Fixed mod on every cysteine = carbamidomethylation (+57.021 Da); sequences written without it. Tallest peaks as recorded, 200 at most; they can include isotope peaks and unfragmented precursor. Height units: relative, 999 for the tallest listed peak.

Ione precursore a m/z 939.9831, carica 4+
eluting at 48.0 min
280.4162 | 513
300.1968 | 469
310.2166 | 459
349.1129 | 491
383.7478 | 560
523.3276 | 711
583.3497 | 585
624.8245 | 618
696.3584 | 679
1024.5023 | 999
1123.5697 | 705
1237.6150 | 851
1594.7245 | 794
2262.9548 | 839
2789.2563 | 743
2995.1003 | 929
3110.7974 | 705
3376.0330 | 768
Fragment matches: b9 = 1024.50, b10 = 1123.57, b11 = 1237.62, b14 = 1594.72
Best hit: DLSSEHIEIVNPEMPLATINEDAQLNFSLIIYK
Confidence in the match: 60%

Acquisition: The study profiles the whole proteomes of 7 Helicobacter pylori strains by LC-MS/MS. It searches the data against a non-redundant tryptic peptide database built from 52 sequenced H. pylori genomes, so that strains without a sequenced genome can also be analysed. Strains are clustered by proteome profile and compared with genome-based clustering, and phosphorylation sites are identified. Experimental condition: organism: Helicobacter pylori. Enzyme used for proteolysis: trypsin.